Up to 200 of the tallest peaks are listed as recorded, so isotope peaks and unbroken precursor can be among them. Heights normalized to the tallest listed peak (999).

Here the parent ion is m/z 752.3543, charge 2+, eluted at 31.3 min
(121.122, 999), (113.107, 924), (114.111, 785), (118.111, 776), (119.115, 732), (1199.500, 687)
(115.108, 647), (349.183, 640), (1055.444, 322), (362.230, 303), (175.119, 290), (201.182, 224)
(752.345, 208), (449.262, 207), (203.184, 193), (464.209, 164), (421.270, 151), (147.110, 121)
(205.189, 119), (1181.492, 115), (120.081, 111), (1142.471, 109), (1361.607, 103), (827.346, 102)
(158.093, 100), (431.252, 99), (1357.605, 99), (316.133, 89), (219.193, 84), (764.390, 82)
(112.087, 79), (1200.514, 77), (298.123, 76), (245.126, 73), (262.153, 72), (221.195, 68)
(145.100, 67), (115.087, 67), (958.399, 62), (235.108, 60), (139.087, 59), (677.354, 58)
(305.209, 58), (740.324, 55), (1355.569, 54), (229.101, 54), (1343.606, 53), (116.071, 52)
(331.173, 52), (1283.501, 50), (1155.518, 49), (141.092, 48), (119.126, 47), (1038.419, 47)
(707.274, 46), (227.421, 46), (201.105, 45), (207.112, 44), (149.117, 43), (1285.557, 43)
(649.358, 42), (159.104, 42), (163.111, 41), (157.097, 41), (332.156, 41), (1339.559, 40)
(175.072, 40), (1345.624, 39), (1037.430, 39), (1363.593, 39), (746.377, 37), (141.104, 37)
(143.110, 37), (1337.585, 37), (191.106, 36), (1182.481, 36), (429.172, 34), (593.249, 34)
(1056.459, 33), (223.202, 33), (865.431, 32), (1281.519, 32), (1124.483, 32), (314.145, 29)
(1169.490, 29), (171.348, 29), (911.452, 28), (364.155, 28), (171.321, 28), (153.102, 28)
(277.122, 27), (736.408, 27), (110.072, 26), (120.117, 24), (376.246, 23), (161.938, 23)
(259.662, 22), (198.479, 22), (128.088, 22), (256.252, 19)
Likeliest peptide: (+304.21)-GSPMSFEDSSR - 0.99
PTMs: an iTRAQ 8-plex tag on the N-terminus
Molecular formula: C55[13C]7H98N17[15N]O23S
Error: -2.5 ppm
Matched intensity: 69%
Peaks accounted for:
175.12  y1
262.15  y2
349.18  y3
464.21  y4
593.25  y5
740.32  y6
827.35  y7
958.40  y8
1055.44  y9
1142.47  y10
362.23  b1
449.26  b2
677.35  b4
764.39  b5
911.45  b6
1155.52  b8
158.09  y1-NH3
245.13  y2-NH3
331.17  y3-H2O
332.16  y3-NH3
1037.43  y9-H2O
1038.42  y9-NH3
1124.48  y10-H2O
431.25  b2-H2O
746.38  b5-H2O
421.27  a2
649.36  a4
175.07  int. SS
201.11  int. PM-CO
207.11  int. SF-CO
229.10  int. PM
235.11  int. SF
298.12  int. SPM-H2O
316.13  int. SPM
112.09  imm. R-NH3
305.21  cleaved tag
113.11  reporter ion
114.11  reporter ion
115.11  reporter ion
118.11  reporter ion
119.12  reporter ion
120.12  reporter ion
121.12  reporter ion

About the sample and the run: Origin (species): Capra hircus. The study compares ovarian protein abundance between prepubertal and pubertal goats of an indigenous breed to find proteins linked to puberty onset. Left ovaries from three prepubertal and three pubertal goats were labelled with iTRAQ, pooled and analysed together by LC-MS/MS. Conditions of this sample: strain: Anhui white goat; material: ovary; itraq mix: prepubertal and pubertal ovaries. The protease used was trypsin. The spectra were recorded on Q Exactive HF.